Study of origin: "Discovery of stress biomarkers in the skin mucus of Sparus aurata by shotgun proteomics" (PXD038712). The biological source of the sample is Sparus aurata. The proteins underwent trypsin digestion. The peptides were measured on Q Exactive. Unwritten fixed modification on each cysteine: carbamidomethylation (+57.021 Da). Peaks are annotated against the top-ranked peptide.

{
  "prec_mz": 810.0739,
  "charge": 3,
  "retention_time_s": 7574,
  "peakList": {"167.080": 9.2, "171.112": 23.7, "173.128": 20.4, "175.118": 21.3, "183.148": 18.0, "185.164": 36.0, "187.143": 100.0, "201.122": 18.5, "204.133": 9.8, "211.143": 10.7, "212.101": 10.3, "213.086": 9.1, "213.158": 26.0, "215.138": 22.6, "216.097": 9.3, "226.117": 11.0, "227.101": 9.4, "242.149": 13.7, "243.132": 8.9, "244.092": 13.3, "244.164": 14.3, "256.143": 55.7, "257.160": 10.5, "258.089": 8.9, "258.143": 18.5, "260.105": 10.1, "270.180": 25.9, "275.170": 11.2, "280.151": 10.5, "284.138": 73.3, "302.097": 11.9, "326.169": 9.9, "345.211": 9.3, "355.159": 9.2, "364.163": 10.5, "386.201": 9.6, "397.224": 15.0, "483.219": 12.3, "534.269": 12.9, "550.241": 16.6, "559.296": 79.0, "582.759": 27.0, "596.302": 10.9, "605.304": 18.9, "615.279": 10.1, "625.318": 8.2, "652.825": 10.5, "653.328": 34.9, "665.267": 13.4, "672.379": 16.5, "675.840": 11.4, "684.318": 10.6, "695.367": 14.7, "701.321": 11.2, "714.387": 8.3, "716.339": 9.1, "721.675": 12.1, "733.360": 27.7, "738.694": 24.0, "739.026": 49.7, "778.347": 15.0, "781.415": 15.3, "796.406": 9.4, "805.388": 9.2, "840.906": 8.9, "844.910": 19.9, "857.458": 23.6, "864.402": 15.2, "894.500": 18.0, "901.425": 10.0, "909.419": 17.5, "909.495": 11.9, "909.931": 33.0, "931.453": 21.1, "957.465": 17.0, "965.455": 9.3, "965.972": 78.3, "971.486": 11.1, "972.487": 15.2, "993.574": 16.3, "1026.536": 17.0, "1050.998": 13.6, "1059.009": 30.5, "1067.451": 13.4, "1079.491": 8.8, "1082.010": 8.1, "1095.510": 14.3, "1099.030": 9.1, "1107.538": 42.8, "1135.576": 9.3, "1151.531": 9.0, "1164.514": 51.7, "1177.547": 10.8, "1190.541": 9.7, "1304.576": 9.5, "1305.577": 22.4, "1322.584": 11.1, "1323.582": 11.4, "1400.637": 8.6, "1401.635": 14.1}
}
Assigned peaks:
| m/z | ion |
|---|---|
| 275.170 | y2 |
| 534.269 | y4 |
| 605.304 | y5 |
| 733.360 | y6 |
| 864.402 | y7 |
| 965.455 | y8 |
| 1079.491 | y9 |
| 1305.577 | y11 |
| 844.910 | y14^2 |
| 965.972 | y16^2 |
| 1059.009 | y17^2 |
| 1107.538 | y18^2 |
| 738.694 | y18^3 |
| 215.138 | b2 |
| 257.160 | y2-H2O |
| 258.143 | y2-NH3 |
| 386.201 | y3-NH3 |
| 716.339 | y6-NH3 |
| 1401.635 | y12-NH3 |
| 701.321 | y12-NH3^2 |
| 957.465 | y16-NH3^2 |
| 1099.030 | y18-NH3^2 |
| 187.143 | a2 |
| 397.224 | int IPW |
| 796.406 | int PWLENR |
| 739.026 | y18^3 M+1 |
Interpretation: TIPWLENRLPENTMQAMQQK, high, 99%
PTMs: none; Calculated mass: 2427.2039 Da; Precursor error: -1.7 ppm; Share of listed intensity explained: 33%; Cleavages seen: 12 of 19; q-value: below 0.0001; Protein match: Actinin, alpha 1 (ACTN1, A0A671YBY3); Protein's organism: Sparus aurata; Measured neutral mass: 2427.200 Da; Stretches of unproven order: T1-I2, L5-E6, N7-L9, P10-E11, M17-Q18, Q19-K20
Probably mixed in: IVGIGYNCM[Oxidation]PNGCDGQLPWTR, 3+, precursor 808.70. Ions: y1 175.118, b2 213.158, b3 270.180, y4 559.296, y5 672.379, y7 857.458, y8 972.487, y12 1400.637